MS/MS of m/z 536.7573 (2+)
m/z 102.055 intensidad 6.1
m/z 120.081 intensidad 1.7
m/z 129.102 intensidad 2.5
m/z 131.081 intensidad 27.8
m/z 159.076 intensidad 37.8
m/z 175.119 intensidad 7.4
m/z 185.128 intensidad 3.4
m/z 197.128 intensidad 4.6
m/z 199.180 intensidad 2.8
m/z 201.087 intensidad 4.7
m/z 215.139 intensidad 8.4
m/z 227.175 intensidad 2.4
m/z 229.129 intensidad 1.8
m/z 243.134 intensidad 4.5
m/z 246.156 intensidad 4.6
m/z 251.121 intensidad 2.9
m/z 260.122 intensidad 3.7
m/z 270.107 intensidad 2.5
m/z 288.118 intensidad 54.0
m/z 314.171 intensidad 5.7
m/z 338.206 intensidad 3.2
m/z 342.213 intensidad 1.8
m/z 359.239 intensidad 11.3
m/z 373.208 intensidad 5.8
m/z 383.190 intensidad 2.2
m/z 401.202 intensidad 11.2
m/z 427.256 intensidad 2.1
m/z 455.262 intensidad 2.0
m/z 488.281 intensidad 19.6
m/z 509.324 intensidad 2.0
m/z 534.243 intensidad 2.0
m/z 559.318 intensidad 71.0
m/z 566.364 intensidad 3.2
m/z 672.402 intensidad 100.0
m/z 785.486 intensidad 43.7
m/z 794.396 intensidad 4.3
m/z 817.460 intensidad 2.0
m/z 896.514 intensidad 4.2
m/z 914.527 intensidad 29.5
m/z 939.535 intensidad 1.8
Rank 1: MFFIQAC(cam)R
Confidence: 0.85
PTMs: carbamidomethylation on C7
Mass error: +0.6 ppm
Backbone bonds with an ion: 3 of 7
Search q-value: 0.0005
Observed mass: 1071.500 Da
Identified fragments:
mz,ion
120.081,immonium F
175.119,y1
251.121,a2
534.243,y4
794.396,y6

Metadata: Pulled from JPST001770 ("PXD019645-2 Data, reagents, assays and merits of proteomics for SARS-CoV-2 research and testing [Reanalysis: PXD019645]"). The digest was prepared with trypsin. The instrument was Orbitrap Fusion Lumos.